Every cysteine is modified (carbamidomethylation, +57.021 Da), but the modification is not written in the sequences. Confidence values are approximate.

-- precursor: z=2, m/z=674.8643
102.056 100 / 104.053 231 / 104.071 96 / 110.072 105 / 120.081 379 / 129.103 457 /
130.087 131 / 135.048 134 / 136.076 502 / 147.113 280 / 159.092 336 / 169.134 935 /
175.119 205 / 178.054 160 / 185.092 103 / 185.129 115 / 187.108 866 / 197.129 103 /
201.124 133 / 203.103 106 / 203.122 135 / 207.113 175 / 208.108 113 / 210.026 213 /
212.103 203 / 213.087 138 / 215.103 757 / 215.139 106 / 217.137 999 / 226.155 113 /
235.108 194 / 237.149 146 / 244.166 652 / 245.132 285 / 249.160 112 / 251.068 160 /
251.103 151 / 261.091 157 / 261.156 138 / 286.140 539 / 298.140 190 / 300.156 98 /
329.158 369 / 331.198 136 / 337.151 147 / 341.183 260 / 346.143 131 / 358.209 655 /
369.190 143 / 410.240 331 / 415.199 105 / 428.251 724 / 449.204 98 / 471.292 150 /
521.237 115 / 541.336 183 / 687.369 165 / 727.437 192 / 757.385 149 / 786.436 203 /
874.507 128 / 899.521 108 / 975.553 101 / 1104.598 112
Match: IMETFSVIPSPK
Confidence: 99%
Alternatives: none close
Mods: none; Formula: C62H101N13O18S; Intensity explained: 35%; Bonds covered: 9 of 11; Measured neutral mass: 1347.714 Da
What each peak is: imm E 102.056; imm M 104.053; imm F 120.081; y1-H2O 129.103; y1-NH3 130.087; y1 147.113; a2 217.137; y2-H2O 226.155; y2 244.166; b2 245.132; y3 331.198; y4-H2O 410.240; y4 428.251; y5 541.336; y7 727.437; y8 874.507; y9 975.553; y10 1104.598

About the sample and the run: The sample: organism: Montipora capitata; material: coral tissue and skeletal matrix. Peptides were generated by digestion with trypsin. Tandem mass spectra were obtained on Q Exactive by means of HCD fragmentation.